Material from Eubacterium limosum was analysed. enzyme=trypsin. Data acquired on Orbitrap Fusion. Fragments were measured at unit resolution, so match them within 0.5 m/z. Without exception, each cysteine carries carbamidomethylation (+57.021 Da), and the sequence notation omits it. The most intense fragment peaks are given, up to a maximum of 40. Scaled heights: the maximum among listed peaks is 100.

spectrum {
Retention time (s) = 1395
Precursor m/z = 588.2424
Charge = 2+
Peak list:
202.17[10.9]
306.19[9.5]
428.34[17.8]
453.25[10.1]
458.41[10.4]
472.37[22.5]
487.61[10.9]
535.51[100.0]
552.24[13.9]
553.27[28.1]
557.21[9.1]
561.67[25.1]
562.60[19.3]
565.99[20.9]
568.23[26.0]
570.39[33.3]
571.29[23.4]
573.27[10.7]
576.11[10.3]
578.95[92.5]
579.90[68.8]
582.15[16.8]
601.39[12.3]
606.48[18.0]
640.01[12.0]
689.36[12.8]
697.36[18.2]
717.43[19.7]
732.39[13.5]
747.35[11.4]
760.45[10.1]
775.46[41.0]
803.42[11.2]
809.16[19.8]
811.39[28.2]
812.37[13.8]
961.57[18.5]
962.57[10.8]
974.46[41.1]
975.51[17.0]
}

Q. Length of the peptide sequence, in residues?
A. Length: 9 residues.

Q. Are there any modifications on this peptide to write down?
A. None to report.

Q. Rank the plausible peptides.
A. {"SNYNEDFMR": 0.99}

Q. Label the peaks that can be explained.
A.
m/z 202.17: b2
m/z 306.19: y2
m/z 453.25: y3
m/z 568.23: y4
m/z 578.95: precursor-18(2+)
m/z 697.36: y5
m/z 811.39: y6
m/z 812.37: y6 13C
m/z 974.46: y7
m/z 975.51: y7 13C